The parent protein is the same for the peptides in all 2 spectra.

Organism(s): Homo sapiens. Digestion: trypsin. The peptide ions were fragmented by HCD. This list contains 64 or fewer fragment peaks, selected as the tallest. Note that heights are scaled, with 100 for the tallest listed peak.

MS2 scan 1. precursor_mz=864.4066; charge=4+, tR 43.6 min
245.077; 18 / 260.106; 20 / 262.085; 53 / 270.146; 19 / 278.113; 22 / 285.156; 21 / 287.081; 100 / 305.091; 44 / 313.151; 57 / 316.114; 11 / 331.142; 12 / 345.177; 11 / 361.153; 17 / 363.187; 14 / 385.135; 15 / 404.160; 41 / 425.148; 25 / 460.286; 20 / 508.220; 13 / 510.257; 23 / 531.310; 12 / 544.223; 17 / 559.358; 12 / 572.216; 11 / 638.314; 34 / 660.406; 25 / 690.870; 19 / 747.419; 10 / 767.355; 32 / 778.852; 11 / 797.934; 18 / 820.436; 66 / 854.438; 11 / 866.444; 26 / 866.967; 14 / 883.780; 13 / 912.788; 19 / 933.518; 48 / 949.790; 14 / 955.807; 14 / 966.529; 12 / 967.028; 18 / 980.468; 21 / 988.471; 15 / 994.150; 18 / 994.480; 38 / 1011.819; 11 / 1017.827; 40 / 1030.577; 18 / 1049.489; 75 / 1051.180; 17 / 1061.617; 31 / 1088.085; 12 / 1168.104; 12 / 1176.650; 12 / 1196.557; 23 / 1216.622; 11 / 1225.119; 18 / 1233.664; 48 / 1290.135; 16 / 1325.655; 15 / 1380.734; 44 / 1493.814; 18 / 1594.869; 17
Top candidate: (+43.01)-TC(+57.02)VADESAENC(+57.02)DKSLHTLFGDKLC(+57.02)TVATLR (confidence 99%)
What each peak is: 245.077 = int DE; 260.106 = int C(+57.02)V; 262.085 = int C(+57.02)T; 287.081 = b2-H2O; 305.091 = b2; 316.114 = int ADE; 331.142 = int C(+57.02)VA; 361.153 = int C(+57.02)TV; 404.160 = b3; 460.286 = y4; 531.310 = y9^2; 559.358 = y5; 572.216 = b5-H2O; 660.406 = y6; 690.870 = y12^2; 747.419 = y13^2; 797.934 = y14^2; 820.436 = y7; 883.780 = y23^3; 912.788 = y24^3; 933.518 = y8; 955.807 = y25^3; 966.529 = y17^2; 967.028 = y17^2 iso1; 994.150 = y26^3; 994.480 = y26^3 iso1; 1017.827 = y27^3; 1030.577 = y18^2; 1061.617 = y9; 1088.085 = y19^2; 1168.104 = y20^2; 1176.650 = y10; 1216.622 = y11-NH3; 1225.119 = y21^2; 1233.664 = y11; 1380.734 = y12; 1493.814 = y13; 1594.869 = y14

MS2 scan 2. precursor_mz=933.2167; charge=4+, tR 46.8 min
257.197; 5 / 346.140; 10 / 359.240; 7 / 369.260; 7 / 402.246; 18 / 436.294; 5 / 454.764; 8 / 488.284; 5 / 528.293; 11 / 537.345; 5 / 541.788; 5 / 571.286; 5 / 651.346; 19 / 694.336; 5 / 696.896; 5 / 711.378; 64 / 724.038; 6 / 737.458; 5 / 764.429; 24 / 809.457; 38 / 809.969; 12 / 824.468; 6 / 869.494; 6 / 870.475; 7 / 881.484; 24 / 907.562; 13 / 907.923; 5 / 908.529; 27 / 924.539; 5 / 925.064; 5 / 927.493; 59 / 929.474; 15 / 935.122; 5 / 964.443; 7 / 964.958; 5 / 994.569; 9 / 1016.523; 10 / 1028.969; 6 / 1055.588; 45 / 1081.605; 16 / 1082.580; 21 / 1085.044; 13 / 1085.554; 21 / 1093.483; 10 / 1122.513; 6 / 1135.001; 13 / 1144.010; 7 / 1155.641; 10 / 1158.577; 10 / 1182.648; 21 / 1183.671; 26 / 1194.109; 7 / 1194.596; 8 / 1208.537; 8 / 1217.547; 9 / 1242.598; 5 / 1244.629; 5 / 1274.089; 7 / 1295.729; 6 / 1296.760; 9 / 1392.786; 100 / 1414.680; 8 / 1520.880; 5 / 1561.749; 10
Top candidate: (+43.01)-LVRPEVDVMC(+57.02)TAFHDNEETFLKKYLYEIAR (confidence 99%)
What each peak is: 257.197 = int KK; 359.240 = y3; 488.284 = y4; 528.293 = y8^2; 541.788 = b9^2; 651.346 = y5; 764.429 = y6; 927.493 = y7; 935.122 = b23^3; 964.443 = b16^2; 1016.523 = y16^2; 1028.969 = b17^2; 1055.588 = y8; 1085.044 = y17^2; 1085.554 = y17^2 iso1; 1093.483 = b18^2; 1135.001 = b19-H2O^2; 1144.010 = b19^2; 1158.577 = y18^2; 1183.671 = y9; 1194.109 = y19^2; 1208.537 = b20-H2O^2; 1217.547 = b20^2; 1242.598 = b10; 1244.629 = y20^2; 1274.089 = b21^2; 1296.760 = y10; 1414.680 = b12; 1561.749 = b13

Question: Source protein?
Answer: Albumin (ALB, P02768).

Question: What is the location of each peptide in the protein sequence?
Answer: TCVADESAENCDKSLHTLFGDKLCTVATLR (76-105), LVRPEVDVMCTAFHDNEETFLKKYLYEIAR (139-168).

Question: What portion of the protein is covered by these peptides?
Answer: 60 of 609 residues covered (10%).